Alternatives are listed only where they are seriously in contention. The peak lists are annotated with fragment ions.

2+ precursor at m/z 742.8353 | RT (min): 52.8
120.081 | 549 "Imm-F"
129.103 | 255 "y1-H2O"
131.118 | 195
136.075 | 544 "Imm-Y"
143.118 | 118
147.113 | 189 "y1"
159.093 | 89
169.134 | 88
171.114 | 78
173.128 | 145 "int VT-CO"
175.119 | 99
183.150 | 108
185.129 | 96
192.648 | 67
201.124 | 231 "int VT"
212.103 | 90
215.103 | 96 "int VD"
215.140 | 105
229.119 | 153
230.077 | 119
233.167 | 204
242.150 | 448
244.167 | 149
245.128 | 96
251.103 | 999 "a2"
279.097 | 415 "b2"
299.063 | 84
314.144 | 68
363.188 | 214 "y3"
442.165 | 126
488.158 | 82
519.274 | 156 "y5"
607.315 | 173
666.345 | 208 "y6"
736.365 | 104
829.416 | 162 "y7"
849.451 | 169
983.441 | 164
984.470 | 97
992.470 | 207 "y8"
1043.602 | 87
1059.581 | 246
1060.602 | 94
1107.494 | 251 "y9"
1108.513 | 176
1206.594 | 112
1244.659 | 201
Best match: DYVDYYFGVTDK (near certain, 99%)
PTMs: none
Monoisotopic mass: 1483.6507 Da
Mass error: +3.6 ppm
Matched intensity: 52%
Bond coverage: 8 of 11
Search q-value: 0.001
Neutral mass: 1483.656 Da
Residues whose order the peaks leave open: D1-Y2, G8-V9, T10-D11

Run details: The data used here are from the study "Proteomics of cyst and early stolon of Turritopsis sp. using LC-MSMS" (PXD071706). Recorded for this sample: organism: Turritopsis sp; material: cyst; treatment: mechanical injury. Digested with trypsin. Fragment spectra were generated by HCD and measured on LTQ Orbitrap.